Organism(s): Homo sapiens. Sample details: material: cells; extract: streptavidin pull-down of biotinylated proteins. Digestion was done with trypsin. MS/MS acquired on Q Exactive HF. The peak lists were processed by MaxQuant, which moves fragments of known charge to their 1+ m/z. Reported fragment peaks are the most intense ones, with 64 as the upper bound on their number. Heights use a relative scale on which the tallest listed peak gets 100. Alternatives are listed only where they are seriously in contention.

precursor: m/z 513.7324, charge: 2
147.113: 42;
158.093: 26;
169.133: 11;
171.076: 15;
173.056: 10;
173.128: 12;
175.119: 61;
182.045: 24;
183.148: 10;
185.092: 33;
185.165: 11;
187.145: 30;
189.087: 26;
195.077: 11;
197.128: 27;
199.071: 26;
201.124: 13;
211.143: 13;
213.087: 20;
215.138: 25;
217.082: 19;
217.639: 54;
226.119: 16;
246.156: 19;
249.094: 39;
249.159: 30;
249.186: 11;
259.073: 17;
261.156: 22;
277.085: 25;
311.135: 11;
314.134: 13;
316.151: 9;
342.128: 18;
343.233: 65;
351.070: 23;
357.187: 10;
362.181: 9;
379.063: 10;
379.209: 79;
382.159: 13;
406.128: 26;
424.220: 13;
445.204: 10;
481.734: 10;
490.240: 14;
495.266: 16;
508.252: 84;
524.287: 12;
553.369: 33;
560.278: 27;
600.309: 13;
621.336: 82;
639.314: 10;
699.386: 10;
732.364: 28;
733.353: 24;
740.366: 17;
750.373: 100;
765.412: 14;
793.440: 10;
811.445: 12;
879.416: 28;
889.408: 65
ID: M[+15.9949]EEIEGFR, 99%
PTMs: oxidation on M1; Formula: C43H67N11O16S; Intensity explained: 40%; Cleavages seen: 6 of 7; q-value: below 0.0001; Neutral mass: 1025.450 Da
Explained peaks: 158.093 is y1-NH3, 175.119 is y1, 213.087 is b2-CH4SO, 259.073 is b2-H2O, 277.085 is b2, 342.128 is b3-CH4SO, 362.181 is y3-NH3, 379.209 is y3, 406.128 is b3, 481.734 is prec-CH4SO++, 490.240 is y4-H2O, 508.252 is y4, 621.336 is y5, 732.364 is y6-H2O, 733.353 is y6-NH3, 750.373 is y6, 879.416 is y7